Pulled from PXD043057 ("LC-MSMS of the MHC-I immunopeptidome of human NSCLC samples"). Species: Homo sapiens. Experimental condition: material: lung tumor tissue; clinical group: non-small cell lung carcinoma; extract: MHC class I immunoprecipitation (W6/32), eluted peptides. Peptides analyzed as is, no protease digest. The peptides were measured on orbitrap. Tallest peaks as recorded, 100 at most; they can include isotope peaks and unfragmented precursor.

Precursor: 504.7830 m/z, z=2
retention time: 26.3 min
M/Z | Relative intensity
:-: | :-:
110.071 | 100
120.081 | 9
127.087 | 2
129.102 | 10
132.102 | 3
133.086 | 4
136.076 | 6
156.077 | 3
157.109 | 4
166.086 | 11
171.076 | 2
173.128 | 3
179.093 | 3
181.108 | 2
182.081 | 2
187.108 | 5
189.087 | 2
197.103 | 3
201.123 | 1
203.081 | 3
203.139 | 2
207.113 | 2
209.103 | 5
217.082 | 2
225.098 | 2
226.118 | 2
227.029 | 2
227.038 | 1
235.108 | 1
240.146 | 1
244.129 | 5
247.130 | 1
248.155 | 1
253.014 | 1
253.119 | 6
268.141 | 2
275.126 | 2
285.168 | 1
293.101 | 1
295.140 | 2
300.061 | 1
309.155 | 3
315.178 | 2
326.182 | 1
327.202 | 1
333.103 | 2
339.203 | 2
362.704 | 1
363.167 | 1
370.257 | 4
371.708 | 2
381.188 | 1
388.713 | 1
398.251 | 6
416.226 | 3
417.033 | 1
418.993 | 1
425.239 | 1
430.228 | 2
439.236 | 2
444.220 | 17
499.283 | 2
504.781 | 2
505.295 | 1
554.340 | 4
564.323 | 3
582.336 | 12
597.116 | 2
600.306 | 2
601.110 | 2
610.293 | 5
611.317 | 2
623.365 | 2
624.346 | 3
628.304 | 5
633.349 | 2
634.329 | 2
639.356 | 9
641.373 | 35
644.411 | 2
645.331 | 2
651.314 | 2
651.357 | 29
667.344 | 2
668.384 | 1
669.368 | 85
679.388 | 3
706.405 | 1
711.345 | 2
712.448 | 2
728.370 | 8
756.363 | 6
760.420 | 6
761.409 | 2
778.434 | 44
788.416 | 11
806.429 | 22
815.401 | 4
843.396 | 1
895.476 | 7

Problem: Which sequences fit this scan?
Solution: RQLPSSHAL
ID confidence: firm
Also possible: n/a

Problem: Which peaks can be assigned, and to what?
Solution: H immonium = 110.071 | y1+ = 132.102 | int(HA-CO) = 181.108 | int(SH-CO) = 197.103 | y2+ = 203.139 | int(HA) = 209.103 | int(SH) = 225.098 | b4++ = 248.155 | b2-NH3+ = 268.141 | b2+ = 285.168 | b6-H2O++ = 326.182 | int(QLP) = 339.203 | y7++ = 362.704 | a3+ = 370.257 | b3+ = 398.251 | b8-H2O++ = 430.228 | b8++ = 439.236 | precursor++ = 504.781 | a5+ = 554.340 | b5-H2O+ = 564.323 | b5+ = 582.336 | y6+ = 611.317 | a6+ = 641.373 | b6-H2O+ = 651.357 | b6+ = 669.368 | a7+ = 778.434 | b7-H2O+ = 788.416 | b7+ = 806.429

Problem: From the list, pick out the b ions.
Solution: b2, b3, b4, b5, b6, b7 and b8.

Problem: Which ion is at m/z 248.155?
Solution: The signal at m/z 248.155 is annotated b4++: the first 4 residues (RQLP), charge 2+.